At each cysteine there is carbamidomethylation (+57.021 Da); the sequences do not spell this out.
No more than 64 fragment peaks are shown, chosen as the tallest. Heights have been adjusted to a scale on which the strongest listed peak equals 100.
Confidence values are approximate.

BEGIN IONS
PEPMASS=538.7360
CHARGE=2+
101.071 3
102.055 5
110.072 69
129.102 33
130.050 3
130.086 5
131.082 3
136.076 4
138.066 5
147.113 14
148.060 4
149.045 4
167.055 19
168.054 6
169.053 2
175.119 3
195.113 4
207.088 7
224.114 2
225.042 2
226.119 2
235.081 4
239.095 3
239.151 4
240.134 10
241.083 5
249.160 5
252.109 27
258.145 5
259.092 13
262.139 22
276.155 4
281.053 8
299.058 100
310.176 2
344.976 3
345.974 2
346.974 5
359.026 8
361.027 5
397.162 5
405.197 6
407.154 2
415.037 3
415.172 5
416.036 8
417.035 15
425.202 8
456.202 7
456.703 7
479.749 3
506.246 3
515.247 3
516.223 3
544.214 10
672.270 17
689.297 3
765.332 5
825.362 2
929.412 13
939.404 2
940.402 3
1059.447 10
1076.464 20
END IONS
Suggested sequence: HNYEQKEE
Probability correct: 0.99
Alternatives: n/a
Formula: C45H65N13O18
Matched intensity: 40%
Cleavages seen: 6 of 7
Source protein: Complex III subunit 9 (uqcr10, A0A0G2L2Q2)
Position in protein: 55-62
Neutral mass: 1075.457 Da
Labelled peaks:
101.071: imm. Q
102.055: imm. E
110.072: imm. H
130.050: y1-18
136.076: imm. Y
148.060: y1
224.114: a2
235.081: b2-17
252.109: b2
259.092: y2-18
397.162: b3-18
405.197: y3
407.154: internal-NYE
415.172: b3
456.202: b7-18^2+
456.703: b7-18^2+ isotope
515.247: y4-18
516.223: a4
544.214: b4
672.270: b5
825.362: y6
929.412: b7
939.404: y7
1076.464: prec

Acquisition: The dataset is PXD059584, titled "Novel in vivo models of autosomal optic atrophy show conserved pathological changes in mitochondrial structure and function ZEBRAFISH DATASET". Sample organism: Danio rerio. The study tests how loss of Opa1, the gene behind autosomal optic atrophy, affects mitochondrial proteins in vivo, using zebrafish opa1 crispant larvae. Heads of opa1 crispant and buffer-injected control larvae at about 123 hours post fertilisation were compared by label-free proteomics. 25 larval heads lysed in LYSE buffer with beads and sonication; iST kit (PreOmics) digestion; C18 nano-LC (Ultimate 3000 RSLCnano) on Q Exactive, HCD; MaxQuant label-free quantification. Experimental condition: material: larval heads. The enzyme used for digestion was trypsin. Spectrometer: Q Exactive. Peaks come from MaxQuant's processed lists, in which most multiply charged fragments are given as 1+.